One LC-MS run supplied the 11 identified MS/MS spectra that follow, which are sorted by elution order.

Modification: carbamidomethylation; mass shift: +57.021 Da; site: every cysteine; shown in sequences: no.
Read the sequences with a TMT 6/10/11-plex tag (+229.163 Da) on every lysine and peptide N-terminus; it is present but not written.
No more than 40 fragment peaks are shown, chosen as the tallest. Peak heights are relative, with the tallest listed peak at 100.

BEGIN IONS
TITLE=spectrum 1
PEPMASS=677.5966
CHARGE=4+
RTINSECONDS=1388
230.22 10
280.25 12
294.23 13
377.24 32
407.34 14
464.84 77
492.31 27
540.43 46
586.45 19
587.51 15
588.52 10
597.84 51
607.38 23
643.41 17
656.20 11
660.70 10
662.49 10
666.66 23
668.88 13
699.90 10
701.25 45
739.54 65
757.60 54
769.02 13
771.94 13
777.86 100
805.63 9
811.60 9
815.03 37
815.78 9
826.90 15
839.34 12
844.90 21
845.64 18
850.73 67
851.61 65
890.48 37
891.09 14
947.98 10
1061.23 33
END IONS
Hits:
  KPEDNENLDDKDDDTTR [0.99]
Explained intensity: 69% | From protein: AT-rich interactive domain-containing protein 4B (ARID4B, Q4LE39) | Order taken from the database: P2-E3, N5-E6, K11-D12, T16-R17
Peak annotations: b1^2 = 294.23 | y3 = 377.24 | b3^2 = 407.34 | b4^2 = 464.84 | y4 = 492.31 | y7^2 = 540.43 | b6^2 = 586.45 | y8^2 = 597.84 | y5 = 607.38 | b7^2 = 643.41 | b2-H2O = 666.66 | b8^2 = 699.90 | b12^3 = 701.25 | b13^3 = 739.54 | b9^2 = 757.60 | y11^2 = 769.02 | b14^3 = 777.86 | b15^3 = 811.60 | b10^2 = 815.03 | y13^2 = 890.48 | y14^2 = 947.98 | y16^2 = 1061.23

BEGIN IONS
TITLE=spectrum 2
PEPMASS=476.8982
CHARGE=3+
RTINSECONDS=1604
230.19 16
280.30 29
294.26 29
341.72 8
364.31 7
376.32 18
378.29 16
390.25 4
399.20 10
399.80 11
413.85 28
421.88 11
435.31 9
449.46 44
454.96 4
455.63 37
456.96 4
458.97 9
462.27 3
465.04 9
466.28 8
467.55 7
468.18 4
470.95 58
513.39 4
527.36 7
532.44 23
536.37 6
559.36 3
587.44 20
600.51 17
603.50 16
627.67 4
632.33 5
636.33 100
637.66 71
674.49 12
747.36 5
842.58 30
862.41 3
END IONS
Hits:
  VHTDDFYM(+15.99)R [0.90]
Explained intensity: 14% | From protein: Signal-induced proliferation-associated 1-like protein 1 (SIPA1L1, O43166) | Order taken from the database: V1-T3, F6-M8
Peak annotations: b4^2 = 341.72 | b5-H2O^2 = 390.25 | b5^2 = 399.20 | y3-NH3 = 468.18 | p-H2O^3 = 470.95 | b8^2 = 627.67 | y4 = 632.33 | y5 = 747.36 | y6 = 862.41

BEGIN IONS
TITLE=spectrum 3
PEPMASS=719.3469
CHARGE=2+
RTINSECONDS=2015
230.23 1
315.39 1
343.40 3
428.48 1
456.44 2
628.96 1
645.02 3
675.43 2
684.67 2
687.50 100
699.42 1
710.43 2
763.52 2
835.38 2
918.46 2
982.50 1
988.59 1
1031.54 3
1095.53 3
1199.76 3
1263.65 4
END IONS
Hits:
  IIM(+15.99)CPQCDR [0.90]
Explained intensity: 12% | From protein: Anoctamin-6 (ANO6, Q4KMQ2) | Order taken from the database: M3-C4, P5-Q6, C7-D8
Peak annotations: a1 = 315.39 | b1 = 343.40 | b2 = 456.44 | p-H2O^2 = 710.43 | b4 = 763.52 | b6 = 988.59 | y8 = 1095.53 | b8 = 1263.65

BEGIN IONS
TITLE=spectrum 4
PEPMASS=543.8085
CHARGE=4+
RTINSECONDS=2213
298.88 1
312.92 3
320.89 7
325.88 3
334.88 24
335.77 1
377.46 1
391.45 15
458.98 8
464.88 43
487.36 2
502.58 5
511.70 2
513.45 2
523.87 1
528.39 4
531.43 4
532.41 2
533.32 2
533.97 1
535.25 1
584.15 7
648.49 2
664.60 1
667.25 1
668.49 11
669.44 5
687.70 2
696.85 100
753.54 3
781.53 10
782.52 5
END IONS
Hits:
  VTTHIPQTPVRPETPNR [0.90]
Explained intensity: 82% | From protein: Transcription initiation factor TFIID subunit 3 (TAF3, Q5VWG9) | Order taken from the database: V1-T3, P6-Q7, T8-R17
Peak annotations: b4^2 = 334.88 | b5^2 = 391.45 | y12^3 = 464.88 | y13^3 = 502.58 | b3 = 531.43 | y10^2 = 584.15 | b4 = 668.49 | b4 iso1 = 669.44 | y12^2 = 696.85 | b5 = 781.53 | b5 iso1 = 782.52

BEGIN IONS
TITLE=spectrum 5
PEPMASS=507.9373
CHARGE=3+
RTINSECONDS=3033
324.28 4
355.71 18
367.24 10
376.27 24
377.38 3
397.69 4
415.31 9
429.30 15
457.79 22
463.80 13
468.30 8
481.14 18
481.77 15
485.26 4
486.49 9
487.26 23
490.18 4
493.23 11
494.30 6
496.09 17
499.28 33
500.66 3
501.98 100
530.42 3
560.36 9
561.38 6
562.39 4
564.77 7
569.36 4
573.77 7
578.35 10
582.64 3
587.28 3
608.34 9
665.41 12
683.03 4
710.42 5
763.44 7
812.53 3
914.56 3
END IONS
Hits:
  HPMDFGTMK [0.99]
Explained intensity: 62% | From protein: Bromodomain-containing protein 9 (BRD9, Q9H8M2) | Order taken from the database: P2-D4, T7-M8
Peak annotations: y4-H2O^2 = 324.28 | b4^2 = 355.71 | b1 = 367.24 | y1 = 376.27 | y1 iso1 = 377.38 | y5-H2O^2 = 397.69 | b5^2 = 429.30 | b6^2 = 457.79 | b7-H2O^2 = 499.28 | p-H2O^3 = 501.98 | b8-H2O^2 = 564.77 | y8-H2O^2 = 569.36 | b8^2 = 573.77 | y8^2 = 578.35 | y3 = 608.34 | y4 = 665.41 | b4 = 710.42 | y5 = 812.53 | b6 = 914.56

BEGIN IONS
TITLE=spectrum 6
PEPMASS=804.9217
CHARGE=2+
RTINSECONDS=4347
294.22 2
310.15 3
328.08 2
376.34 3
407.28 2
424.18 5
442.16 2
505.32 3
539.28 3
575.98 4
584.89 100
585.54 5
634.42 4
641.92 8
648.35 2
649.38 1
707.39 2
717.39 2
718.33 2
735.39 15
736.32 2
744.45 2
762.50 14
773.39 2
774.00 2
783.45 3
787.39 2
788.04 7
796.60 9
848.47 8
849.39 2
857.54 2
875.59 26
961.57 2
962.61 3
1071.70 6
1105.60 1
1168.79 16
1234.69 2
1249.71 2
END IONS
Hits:
  MWTPTEEEK [0.85]
  MWTPETEEK [0.05]
The peaks leave doubt about the order of one residue pair.
Explained intensity: 5% | From protein: Dedicator of cytokinesis protein 3 (DOCK3, Q8IZD9) | Order taken from the database: M1-T3, P4-E6
Peak annotations under the best match: y1 = 376.34 | y2 = 505.32 | y3 = 634.42 | b3 = 648.35 | y6 = 961.57

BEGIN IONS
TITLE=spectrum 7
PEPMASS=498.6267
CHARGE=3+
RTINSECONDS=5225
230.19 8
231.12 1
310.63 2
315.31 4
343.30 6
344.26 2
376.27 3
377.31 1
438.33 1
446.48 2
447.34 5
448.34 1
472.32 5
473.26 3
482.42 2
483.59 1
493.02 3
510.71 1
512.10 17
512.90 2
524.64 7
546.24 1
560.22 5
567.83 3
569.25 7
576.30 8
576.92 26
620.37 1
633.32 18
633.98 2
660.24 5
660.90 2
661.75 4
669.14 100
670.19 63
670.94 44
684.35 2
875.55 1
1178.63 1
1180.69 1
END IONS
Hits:
  LEM(+15.99)EGITVK [0.90]
Explained intensity: 10% | From protein: Probable ATP-dependent RNA helicase DDX46 (DDX46, Q7L014) | Order taken from the database: E4-V8
Peak annotations: a1 = 315.31 | b1 = 343.30 | y1 = 376.27 | b2 = 472.32 | y7^2 = 512.10 | y6 = 875.55

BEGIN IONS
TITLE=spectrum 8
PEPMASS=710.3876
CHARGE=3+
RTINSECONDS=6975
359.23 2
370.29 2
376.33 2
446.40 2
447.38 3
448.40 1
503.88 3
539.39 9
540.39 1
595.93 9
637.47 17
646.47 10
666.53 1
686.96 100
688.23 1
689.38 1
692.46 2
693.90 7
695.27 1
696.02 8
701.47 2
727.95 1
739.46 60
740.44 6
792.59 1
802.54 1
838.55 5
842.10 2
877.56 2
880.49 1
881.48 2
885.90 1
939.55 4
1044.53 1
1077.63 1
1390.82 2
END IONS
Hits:
  EM(+15.99)ASLSAAAITVPPSVPSR [0.90]
Explained intensity: 86% | From protein: Protein diaphanous homolog 1 (DIAPH1, O60610) | Order taken from the database: E1-A8, P13-R19
Peak annotations: y7^2 = 370.29 | b8^2 = 503.88 | b9^2 = 539.39 | b10^2 = 595.93 | b11-H2O^2 = 637.47 | b11^2 = 646.47 | b12-H2O^2 = 686.96 | b12^2 = 696.02 | y7 = 739.46 | y7 iso1 = 740.44 | y8 = 838.55 | y9 = 939.55 | b9 = 1077.63 | b12 = 1390.82

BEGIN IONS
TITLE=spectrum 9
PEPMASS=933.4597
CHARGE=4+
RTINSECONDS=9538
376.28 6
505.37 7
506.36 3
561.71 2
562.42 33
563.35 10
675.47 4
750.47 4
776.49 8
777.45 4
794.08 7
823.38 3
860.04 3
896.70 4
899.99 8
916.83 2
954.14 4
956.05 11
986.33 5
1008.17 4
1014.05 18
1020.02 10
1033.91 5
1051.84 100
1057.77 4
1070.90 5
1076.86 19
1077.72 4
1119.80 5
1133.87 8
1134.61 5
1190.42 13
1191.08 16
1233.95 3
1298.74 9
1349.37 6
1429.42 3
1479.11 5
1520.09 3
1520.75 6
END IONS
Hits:
  CNNPGEIDVPSHELNCSLLSETCVTIGEK [0.90]
Explained intensity: 31% | From protein: PHD finger protein 3 (PHF3, Q92576) | Order taken from the database: C1-L14, N15-L18, S20-V24
Peak annotations: y1 = 376.28 | y2 = 505.37 | y2 iso1 = 506.36 | y3 = 562.42 | y3 iso1 = 563.35 | y4 = 675.47 | y5 = 776.49 | y5 iso1 = 777.45 | b14^2 = 896.70 | y27^3 or b17^2 = 1076.86 | b18^2 = 1133.87 | b19^2 = 1190.42

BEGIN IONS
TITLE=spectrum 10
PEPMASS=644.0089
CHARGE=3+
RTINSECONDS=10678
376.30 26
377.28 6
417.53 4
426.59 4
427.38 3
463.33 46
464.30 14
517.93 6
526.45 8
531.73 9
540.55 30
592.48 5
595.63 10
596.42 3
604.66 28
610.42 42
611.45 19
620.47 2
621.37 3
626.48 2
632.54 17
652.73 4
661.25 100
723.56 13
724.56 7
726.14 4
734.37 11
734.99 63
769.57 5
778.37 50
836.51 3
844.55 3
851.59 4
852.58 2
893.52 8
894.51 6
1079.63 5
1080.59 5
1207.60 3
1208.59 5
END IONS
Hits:
  EFDTNGWQLFSK [0.99]
Explained intensity: 75% | From protein: Sentrin-specific protease 1 (SENP1, Q9P0U3) | Order taken from the database: E1-D3
Peak annotations: y1 = 376.30 | y1 iso1 = 377.28 | y2 = 463.33 | y2 iso1 = 464.30 | b7-H2O^2 or b7-NH3^2 = 531.73 | b7^2 = 540.55 | y3-H2O = 592.48 | b8^2 or y8^2 = 604.66 | y3 = 610.42 | y3 iso1 = 611.45 | b3 = 621.37 | b9^2 = 661.25 | y4 = 723.56 | y4 iso1 = 724.56 | b10^2 = 734.37 | b11^2 = 778.37 | b5 = 836.51 | y5 = 851.59 | y5 iso1 = 852.58 | b6 = 893.52 | b6 iso1 = 894.51 | b7 = 1079.63 | b8 = 1207.60 | y8 = 1208.59

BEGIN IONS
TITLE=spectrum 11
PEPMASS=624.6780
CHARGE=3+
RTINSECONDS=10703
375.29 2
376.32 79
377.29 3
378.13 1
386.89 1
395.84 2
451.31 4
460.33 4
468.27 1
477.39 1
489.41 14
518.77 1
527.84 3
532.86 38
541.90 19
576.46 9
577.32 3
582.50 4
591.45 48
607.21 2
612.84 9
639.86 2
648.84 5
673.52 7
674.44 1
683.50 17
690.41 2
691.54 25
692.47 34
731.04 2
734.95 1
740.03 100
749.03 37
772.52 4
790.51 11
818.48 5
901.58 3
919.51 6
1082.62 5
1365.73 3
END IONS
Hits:
  MSELQTYVDSLK [0.99]
Explained intensity: 93% | From protein: Centromere protein F (CENPF, P49454) | Order taken from the database: M1-L4
Peak annotations: y1 = 376.32 | y1 iso1 = 377.29 | b6-H2O^2 = 451.31 | b6^2 = 460.33 | y2 = 489.41 | y7^2 = 527.84 | b7-H2O^2 = 532.86 | b7^2 = 541.90 | y3 = 576.46 | b8-H2O^2 = 582.50 | b8^2 = 591.45 | y4-H2O = 673.52 | y4-H2O iso1 = 674.44 | b10-H2O^2 = 683.50 | b4 = 690.41 | y4 = 691.54 | b10^2 = 692.47 | b11-H2O^2 = 740.03 | b11^2 = 749.03 | y5-H2O = 772.52 | y5 = 790.51 | b5 = 818.48 | b6-H2O = 901.58 | b6 = 919.51 | b7 = 1082.62 | b10-H2O = 1365.73

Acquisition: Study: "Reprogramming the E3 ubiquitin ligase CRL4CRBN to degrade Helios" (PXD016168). The biological material was derived from Homo sapiens. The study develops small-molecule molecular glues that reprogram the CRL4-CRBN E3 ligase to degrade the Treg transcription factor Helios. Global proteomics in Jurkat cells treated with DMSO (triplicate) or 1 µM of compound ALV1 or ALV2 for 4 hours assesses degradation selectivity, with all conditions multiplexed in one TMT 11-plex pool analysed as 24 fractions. Protein cleavage by trypsin. Acquisition: CID on Orbitrap Fusion Lumos. Expect fragment mass errors of up to 0.5 m/z.